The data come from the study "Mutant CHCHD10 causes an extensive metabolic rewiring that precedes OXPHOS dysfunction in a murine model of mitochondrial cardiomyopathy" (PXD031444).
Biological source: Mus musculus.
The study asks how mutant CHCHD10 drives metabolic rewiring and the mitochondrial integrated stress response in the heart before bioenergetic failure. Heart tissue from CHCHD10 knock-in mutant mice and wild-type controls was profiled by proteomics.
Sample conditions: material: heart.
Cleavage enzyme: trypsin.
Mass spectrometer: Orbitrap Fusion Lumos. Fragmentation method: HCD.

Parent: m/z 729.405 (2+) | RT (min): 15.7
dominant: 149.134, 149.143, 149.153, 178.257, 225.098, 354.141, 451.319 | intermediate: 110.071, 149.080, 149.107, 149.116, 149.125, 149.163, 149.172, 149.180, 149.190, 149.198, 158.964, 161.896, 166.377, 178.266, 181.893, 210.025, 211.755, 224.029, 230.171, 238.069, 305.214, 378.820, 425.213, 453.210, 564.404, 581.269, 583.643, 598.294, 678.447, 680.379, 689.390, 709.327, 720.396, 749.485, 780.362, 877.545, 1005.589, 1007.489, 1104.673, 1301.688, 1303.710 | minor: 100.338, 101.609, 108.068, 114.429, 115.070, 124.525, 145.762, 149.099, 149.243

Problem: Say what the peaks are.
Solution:
ion	m/z
y1 +K(+304.21)	451.319
y2 +L	564.404
y3 +N	678.447
y4 +A	749.485
y5 +Q	877.545
y7 +VQ	1104.673
b2 +HS	225.098
b3 +E	354.141
b4 +V	453.210
b5 +Q	581.269
b6 +Q	709.327
b7 +A	780.362
b9 +NL	1007.489
y9-NH3	1303.710
a4	425.213
parent-H2O++	720.396
H immonium	110.071
cleaved tag	305.214

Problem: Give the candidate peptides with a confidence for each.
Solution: HSEVQQANLK(+304.21)
Confidence: 0.99